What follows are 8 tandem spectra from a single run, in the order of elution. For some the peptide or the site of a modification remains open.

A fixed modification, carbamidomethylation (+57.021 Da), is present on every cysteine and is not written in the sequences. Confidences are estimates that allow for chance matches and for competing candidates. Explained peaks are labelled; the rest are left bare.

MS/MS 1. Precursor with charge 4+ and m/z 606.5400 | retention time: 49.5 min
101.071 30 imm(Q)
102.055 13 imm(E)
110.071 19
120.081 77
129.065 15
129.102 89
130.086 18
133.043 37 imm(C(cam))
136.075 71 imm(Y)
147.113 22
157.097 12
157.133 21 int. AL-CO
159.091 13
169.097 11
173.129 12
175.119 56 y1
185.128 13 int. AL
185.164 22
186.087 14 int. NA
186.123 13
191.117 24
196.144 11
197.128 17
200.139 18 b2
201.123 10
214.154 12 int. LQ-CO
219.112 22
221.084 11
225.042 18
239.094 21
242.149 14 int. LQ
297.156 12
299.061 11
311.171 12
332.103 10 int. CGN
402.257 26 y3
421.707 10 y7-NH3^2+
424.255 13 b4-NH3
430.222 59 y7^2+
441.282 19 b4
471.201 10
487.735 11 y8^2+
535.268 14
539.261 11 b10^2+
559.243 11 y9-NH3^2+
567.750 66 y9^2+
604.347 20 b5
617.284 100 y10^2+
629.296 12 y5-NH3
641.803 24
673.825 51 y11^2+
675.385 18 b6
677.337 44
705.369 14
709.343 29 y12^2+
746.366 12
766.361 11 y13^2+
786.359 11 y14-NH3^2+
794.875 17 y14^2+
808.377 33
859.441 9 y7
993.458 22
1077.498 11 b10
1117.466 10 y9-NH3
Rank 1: KALQYACGNALVCDNVEDARR [0.90]
Monoisotopic mass: 2422.1482 Da; Backbone bonds with an ion: 14 of 20; Residues whose order the peaks leave open: K1-A2, L3-Q4, N15-D18, A19-R20

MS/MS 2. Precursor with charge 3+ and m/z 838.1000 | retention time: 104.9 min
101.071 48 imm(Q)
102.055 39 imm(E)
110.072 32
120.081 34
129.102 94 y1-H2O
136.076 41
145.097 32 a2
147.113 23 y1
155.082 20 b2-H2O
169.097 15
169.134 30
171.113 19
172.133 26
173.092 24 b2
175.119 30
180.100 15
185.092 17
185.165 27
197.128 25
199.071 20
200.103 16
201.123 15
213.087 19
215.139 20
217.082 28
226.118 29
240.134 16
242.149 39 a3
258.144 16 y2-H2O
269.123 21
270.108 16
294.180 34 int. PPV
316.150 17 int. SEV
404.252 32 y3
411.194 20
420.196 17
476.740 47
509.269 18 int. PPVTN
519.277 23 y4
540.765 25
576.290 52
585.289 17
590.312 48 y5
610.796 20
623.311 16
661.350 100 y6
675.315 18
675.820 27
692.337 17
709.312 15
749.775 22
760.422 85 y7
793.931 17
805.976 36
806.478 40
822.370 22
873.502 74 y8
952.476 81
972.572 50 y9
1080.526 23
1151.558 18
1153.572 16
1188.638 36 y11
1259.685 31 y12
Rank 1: TAPPVTNN[+0.9840]SEIQASEVLVAADKEK [0.30]; else TAPPVTN[+0.9840]NSEIQASEVLVAADKEK [0.30]; else TAPPVTNNSEIQ[+0.9840]ASEVLVAADKEK [0.20]; else TAPPVTNNSEIQASEVLVAADKEK as its M+1 isotope [0.10]

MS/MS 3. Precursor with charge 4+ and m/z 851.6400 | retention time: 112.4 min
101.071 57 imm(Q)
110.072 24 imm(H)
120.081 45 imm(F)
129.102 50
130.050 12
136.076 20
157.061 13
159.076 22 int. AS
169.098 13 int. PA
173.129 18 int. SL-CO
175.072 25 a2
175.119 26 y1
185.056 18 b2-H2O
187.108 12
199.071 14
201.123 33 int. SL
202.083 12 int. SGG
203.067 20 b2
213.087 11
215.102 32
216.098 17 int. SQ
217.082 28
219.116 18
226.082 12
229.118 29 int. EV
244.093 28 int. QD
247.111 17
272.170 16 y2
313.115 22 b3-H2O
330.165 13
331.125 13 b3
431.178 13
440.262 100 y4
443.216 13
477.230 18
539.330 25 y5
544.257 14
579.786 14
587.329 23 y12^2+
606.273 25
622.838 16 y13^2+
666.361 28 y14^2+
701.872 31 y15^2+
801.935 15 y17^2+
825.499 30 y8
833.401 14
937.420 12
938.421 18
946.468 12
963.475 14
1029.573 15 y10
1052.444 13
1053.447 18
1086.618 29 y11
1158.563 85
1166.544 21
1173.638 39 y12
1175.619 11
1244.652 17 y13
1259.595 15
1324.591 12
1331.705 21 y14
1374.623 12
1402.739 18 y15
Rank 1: DSQDASAEQSDHDDEVASLASASGGFGTKVPAPR as its M+1 isotope [0.90]
Monoisotopic mass: 3401.5244 Da; Backbone bonds with an ion: 14 of 33; Residues whose order the peaks leave open: D1-S2, D4-A17, S18-L19, G25-F26, G27-K29, P31-A32

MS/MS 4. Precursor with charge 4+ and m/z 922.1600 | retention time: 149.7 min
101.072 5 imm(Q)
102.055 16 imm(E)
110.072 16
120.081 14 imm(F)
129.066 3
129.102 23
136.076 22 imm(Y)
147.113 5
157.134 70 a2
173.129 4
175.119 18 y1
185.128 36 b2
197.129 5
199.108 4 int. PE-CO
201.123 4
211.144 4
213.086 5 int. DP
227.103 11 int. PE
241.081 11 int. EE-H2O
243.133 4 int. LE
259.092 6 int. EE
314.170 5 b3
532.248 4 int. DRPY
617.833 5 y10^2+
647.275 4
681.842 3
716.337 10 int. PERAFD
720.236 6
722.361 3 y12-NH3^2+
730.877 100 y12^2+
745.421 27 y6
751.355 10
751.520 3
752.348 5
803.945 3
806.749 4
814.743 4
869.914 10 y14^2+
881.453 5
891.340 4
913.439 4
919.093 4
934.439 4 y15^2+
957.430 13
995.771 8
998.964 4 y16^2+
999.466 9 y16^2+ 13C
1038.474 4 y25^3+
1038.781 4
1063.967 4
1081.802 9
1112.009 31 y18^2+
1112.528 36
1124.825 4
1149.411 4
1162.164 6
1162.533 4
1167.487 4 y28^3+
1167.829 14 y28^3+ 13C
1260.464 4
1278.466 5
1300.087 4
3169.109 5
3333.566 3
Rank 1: ALEEEEDDRPYDPEEEYDPERAFDTQLVER as its M+1 isotope [0.90]
Monoisotopic mass: 3683.6023 Da; Backbone bonds with an ion: 11 of 29; Residues whose order the peaks leave open: A1-L2, E6-D12, P13-E14, Y17-D18, P19-E20, R21-D24, T25-E29

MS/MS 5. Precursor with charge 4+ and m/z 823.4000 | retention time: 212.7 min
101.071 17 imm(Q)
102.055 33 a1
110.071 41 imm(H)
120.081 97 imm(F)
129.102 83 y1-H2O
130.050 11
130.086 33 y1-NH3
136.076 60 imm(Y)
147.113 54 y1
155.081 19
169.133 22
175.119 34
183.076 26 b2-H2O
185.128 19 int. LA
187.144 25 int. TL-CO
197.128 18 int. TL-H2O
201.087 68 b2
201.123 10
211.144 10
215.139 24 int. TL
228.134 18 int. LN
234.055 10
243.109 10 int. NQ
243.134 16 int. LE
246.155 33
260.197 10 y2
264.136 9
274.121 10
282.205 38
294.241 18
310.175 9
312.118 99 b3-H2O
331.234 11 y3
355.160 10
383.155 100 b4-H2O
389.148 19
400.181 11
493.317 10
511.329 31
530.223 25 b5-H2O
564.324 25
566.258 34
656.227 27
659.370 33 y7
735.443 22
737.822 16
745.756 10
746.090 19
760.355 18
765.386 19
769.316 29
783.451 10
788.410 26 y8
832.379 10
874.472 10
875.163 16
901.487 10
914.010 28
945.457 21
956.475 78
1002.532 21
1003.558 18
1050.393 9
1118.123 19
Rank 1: Q[+0.9840]AEAFLNNQEYVLAHTEMPTTLEGAEAAIK [0.75]; else QAEAFLNN[+0.9840]QEYVLAHTEMPTTLEGAEAAIK [0.05]; else QAEAFLN[+0.9840]NQEYVLAHTEMPTTLEGAEAAIK [0.05]
The fragments leave the site open.

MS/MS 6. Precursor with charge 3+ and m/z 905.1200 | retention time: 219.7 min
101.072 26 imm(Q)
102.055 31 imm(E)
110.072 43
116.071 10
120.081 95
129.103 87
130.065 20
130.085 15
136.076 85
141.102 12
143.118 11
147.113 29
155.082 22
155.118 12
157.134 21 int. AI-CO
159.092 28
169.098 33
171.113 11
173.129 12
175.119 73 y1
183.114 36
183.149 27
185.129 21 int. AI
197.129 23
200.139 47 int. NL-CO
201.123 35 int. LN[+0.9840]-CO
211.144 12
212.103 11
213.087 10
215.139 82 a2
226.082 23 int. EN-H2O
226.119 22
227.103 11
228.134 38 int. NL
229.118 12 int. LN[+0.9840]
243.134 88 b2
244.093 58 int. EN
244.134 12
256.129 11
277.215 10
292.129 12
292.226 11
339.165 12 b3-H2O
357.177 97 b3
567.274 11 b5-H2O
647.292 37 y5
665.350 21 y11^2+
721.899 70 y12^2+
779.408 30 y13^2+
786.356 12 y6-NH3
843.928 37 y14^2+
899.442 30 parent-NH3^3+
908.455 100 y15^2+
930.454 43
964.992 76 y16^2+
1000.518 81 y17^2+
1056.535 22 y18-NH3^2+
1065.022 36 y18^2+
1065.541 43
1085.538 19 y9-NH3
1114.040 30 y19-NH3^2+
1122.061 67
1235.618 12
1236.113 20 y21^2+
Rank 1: LENLN[+0.9840]EAIEEDIVQSVLRPTNCR [0.50]; else LENLNEAIEEDIVQSVLRPTNCR as its M+1 isotope [0.35]; else LEN[+0.9840]LNEAIEEDIVQSVLRPTNCR [0.10]

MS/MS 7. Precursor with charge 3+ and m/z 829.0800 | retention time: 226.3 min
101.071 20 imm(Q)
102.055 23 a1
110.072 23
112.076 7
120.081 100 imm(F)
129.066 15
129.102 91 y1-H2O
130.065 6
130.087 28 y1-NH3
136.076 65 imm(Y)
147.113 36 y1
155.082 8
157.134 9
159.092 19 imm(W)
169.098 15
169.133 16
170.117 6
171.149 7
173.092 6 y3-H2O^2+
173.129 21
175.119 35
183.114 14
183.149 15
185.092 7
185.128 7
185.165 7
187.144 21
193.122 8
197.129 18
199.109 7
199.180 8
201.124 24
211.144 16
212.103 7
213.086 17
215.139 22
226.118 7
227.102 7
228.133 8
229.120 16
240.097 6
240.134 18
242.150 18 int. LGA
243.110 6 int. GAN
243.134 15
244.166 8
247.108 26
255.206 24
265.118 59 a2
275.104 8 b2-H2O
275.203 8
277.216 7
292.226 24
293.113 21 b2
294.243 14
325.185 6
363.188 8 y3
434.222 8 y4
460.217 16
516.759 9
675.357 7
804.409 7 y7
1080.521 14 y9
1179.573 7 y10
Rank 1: EYLGANWTLEKVFEELQATDK as its M+1 isotope [0.70]; else EYLGAN[+0.9840]WTLEKVFEELQATDK [0.20]
The 1 Da shift has two readings: isotope or deamidation.

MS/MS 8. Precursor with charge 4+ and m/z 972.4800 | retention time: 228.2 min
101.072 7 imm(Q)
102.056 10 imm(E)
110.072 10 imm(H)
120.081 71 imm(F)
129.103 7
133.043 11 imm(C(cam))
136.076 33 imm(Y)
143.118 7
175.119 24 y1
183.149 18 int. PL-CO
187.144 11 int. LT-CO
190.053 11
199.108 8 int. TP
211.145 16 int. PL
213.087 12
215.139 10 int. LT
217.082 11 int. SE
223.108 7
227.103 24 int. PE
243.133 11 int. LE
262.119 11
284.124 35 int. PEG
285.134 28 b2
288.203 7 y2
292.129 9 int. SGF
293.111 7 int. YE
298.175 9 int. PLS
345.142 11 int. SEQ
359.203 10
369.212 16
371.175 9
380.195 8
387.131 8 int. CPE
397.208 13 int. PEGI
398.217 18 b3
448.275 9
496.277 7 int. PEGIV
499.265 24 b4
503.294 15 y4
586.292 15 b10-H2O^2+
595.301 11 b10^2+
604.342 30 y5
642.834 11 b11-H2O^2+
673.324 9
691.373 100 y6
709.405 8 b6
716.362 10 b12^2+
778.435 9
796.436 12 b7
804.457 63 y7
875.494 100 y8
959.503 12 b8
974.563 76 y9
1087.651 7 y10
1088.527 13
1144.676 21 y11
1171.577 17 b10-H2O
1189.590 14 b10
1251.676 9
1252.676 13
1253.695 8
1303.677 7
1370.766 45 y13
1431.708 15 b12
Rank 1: FHLTPLSYETLEFASGFASEQCPEGIVAISTNTLR as its M+1 isotope [0.85]
Monoisotopic mass: 3884.8931 Da; Backbone bonds with an ion: 19 of 34; Residues whose order the peaks leave open: F1-H2, P5-L6, E9-T10, L11-E12, F13-C22, P23-E24, N32-T33

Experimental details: The origin of the sample is Homo sapiens. The sample: material: peripheral blood mononuclear cells; treatment: inflammatory stimulation plus dexamethasone; extract: nuclear proteins; method: Q Exactive LC-MS/MS. Protein cleavage by trypsin. Fragmentation mode: HCD.